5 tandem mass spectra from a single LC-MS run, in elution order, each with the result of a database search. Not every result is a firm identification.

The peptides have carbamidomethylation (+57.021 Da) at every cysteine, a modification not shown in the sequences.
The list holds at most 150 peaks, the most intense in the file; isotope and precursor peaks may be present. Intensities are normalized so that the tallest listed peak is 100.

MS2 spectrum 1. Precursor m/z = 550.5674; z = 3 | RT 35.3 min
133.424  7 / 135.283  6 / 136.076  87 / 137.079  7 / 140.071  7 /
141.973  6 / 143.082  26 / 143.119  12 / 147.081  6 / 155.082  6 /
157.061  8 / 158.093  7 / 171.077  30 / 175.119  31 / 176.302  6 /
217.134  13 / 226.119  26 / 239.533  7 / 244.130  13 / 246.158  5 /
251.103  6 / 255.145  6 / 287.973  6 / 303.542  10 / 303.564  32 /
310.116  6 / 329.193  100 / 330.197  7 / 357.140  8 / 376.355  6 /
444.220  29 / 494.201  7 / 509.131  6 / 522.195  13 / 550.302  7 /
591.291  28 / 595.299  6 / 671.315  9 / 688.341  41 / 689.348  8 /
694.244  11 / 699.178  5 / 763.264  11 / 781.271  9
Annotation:
| m/z | ion |
|---|---|
| 175.119 | y(1) |
| 329.193 | y(3) |
| 444.220 | y(4) |
| 591.291 | y(5) |
| 688.341 | y(6) |
| 158.093 | y(1)-NH3 |
| 255.145 | y(2)-NH3 |
| 671.315 | y(6)-NH3 |
| 522.195 | b(5)-H2O |
| 694.244 | b(7)-H2O |
| 781.271 | b(8)-H2O |
| 155.082 | GP internal |
| 251.103 | SY internal |
| 310.116 | GDH internal |
| 136.076 | immonium Y |
| 137.079 | immonium Y isotope |
| 330.197 | y(3) isotope |
| 689.348 | y(6) isotope |
First choice: ETGDHGDSYPFDGPR (90%)

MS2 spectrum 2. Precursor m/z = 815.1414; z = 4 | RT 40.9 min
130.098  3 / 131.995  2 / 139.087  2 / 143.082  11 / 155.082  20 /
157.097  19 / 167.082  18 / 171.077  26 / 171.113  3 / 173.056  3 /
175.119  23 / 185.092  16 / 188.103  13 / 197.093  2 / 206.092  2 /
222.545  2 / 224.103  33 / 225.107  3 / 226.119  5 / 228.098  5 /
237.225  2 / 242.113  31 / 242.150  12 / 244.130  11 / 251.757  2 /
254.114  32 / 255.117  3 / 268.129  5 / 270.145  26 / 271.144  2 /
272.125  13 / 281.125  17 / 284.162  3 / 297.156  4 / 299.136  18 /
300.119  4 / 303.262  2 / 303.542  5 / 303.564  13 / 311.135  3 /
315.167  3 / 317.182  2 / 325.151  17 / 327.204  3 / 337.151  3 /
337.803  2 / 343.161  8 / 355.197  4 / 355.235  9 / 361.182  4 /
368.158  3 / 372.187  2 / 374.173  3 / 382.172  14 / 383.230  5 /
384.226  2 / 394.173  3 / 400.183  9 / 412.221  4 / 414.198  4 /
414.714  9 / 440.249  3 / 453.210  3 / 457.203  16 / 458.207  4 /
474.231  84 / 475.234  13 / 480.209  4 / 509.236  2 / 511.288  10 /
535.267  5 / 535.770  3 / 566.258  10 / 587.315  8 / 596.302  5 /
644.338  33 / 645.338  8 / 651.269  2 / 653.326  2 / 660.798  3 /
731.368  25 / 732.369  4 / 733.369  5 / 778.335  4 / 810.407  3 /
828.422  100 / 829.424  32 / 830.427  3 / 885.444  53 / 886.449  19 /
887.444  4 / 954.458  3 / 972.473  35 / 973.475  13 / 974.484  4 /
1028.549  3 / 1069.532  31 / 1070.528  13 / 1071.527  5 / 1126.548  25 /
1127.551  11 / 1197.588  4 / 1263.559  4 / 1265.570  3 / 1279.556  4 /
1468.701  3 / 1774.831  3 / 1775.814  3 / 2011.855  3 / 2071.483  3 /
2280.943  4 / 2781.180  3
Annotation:
| m/z | ion |
|---|---|
| 175.119 | y(1) |
| 361.182 | y(3) |
| 474.231 | y(4) |
| 587.315 | y(5) |
| 644.338 | y(6) |
| 731.368 | y(7) |
| 828.422 | y(8) |
| 414.714 | y(8)++ |
| 885.444 | y(9) |
| 972.473 | y(10) |
| 1069.532 | y(11) |
| 535.267 | y(11)++ |
| 1126.548 | y(12) |
| 1197.588 | y(13) |
| 1468.701 | y(16) |
| 155.082 | b(2) |
| 242.113 | b(3) |
| 299.136 | b(4) |
| 509.236 | b(6) |
| 566.258 | b(7) |
| 1279.556 | b(14) |
| 457.203 | y(4)-NH3 |
| 810.407 | y(8)-H2O |
| 954.458 | y(10)-H2O |
| 224.103 | b(3)-H2O |
| 281.125 | b(4)-H2O |
| 143.082 | P[+15.9949]G-CO internal |
| 157.097 | GV internal |
| 167.082 | PS-H2O internal |
| 171.077 | P[+15.9949]G internal |
| 171.113 | LG internal |
| 173.056 | DG internal |
| 185.092 | PS internal |
| 226.119 | AGP internal |
| 242.150 | LGA internal |
| 254.114 | P[+15.9949]GT-H2O internal |
| 268.129 | GPP[+15.9949] internal |
| 270.145 | P[+15.9949]GV internal |
| 272.125 | P[+15.9949]GT internal |
| 284.162 | GLP[+15.9949] internal |
| 297.156 | KGE-H2O internal |
| 300.119 | GEP[+15.9949] internal |
| 315.167 | KGE internal |
| 325.151 | GPP[+15.9949]G internal |
| 327.204 | GVLG internal |
| 343.161 | AP[+15.9949]GT internal |
| 355.197 | LGAP[+15.9949] internal |
| 383.230 | P[+15.9949]GVL internal |
| 400.183 | P[+15.9949]GTAG internal |
| 440.249 | P[+15.9949]GVLG internal |
| 511.288 | P[+15.9949]GVLGA internal |
| 225.107 | b(3)-H2O isotope |
| 255.117 | P[+15.9949]GT-H2O internal isotope |
| 458.207 | y(4)-NH3 isotope |
| 475.234 | y(4) isotope |
| 535.770 | y(11)++ isotope |
| 645.338 | y(6) isotope |
| 732.369 | y(7) isotope |
| 829.424 | y(8) isotope |
| 830.427 | y(8) 2nd isotope |
| 886.449 | y(9) isotope |
| 973.475 | y(10) isotope |
| 974.484 | y(10) 2nd isotope |
| 1070.528 | y(11) isotope |
| 1071.527 | y(11) 2nd isotope |
| 1127.551 | y(12) isotope |
First choice: GPSGPP[+15.9949]GP[+15.9949]DGNKGEP[+15.9949]GVLGAP[+15.9949]GTAGPSGPSGLP[+15.9949]GER (55%) / GPSGP[+15.9949]PGP[+15.9949]DGNKGEP[+15.9949]GVLGAP[+15.9949]GTAGPSGPSGLP[+15.9949]GER (15%)
The doubt is over which residue is modified.

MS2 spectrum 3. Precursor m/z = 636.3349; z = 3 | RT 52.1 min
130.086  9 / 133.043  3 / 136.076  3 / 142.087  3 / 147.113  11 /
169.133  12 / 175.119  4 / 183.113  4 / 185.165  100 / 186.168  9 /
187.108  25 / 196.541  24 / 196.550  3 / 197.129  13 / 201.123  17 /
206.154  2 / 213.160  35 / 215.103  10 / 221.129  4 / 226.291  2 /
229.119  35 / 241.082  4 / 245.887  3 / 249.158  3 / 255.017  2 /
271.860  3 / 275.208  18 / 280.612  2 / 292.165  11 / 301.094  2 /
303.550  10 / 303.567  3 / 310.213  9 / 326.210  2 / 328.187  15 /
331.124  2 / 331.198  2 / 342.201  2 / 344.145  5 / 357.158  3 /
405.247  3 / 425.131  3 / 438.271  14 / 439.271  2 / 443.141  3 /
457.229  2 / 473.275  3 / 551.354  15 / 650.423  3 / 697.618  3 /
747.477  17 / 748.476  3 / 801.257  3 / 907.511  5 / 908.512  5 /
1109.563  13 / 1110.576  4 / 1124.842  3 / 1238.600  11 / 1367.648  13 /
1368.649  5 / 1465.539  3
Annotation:
| m/z | ion |
|---|---|
| 147.113 | y(1) |
| 275.208 | y(2) |
| 438.271 | y(3) |
| 551.354 | y(4) |
| 650.423 | y(5) |
| 747.477 | y(6) |
| 907.511 | y(7) |
| 1109.563 | y(9) |
| 1238.600 | y(10) |
| 1367.648 | y(11) |
| 213.160 | b(2) |
| 130.086 | y(1)-NH3 |
| 185.165 | a(2) |
| 169.133 | PV-CO internal |
| 187.108 | DV-CO internal |
| 197.129 | PV internal |
| 201.123 | LD-CO internal |
| 215.103 | DV internal |
| 229.119 | LD internal |
| 292.165 | YK internal |
| 310.213 | PVL internal |
| 328.187 | VLD internal |
| 344.145 | DVE internal |
| 357.158 | CPV internal |
| 405.247 | LYK internal |
| 457.229 | LDVE internal |
| 473.275 | PVLY internal |
| 133.043 | immonium C(cam) |
| 136.076 | immonium Y |
| 186.168 | a(2) isotope |
| 439.271 | y(3) isotope |
| 748.476 | y(6) isotope |
| 908.512 | y(7) isotope |
| 1368.649 | y(11) isotope |
First choice: LVLDVEESDCPVLYKK (99%)

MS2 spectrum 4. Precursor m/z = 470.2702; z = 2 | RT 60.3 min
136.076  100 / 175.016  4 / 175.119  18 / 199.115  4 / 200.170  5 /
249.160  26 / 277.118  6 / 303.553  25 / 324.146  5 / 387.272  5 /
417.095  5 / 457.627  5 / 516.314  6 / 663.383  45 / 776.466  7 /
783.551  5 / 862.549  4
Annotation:
| m/z | ion |
|---|---|
| 175.119 | y(1) |
| 387.272 | y(3) |
| 516.314 | y(4) |
| 663.383 | y(5) |
| 776.466 | y(6) |
| 249.160 | a(2) |
| 277.118 | FE internal |
| 136.076 | immonium Y |
First choice: YLFELVR (99%)

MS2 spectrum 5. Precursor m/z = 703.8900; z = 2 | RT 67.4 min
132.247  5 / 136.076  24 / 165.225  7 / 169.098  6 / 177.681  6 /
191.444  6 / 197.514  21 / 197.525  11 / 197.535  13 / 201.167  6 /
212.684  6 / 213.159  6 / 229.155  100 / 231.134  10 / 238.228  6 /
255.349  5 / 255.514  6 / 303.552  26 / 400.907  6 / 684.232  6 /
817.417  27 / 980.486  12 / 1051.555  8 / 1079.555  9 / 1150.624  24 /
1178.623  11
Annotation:
| m/z | ion |
|---|---|
| 229.155 | y(2) |
| 817.417 | b(7) |
| 980.486 | b(8) |
| 1079.555 | b(9) |
| 1178.623 | b(10) |
| 1051.555 | a(9) |
| 1150.624 | a(10) |
| 136.076 | immonium Y |
First choice: RPVTFTDYVVPL (85%)

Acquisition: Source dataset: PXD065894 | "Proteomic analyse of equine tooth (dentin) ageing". The sample material stems from Equus caballus. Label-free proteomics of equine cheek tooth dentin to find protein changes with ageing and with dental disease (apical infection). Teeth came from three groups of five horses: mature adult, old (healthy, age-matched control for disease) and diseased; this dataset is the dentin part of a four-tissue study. Sample conditions: material: dentin. The peptides result from digestion with trypsin. Instrument used: Q Exactive HF.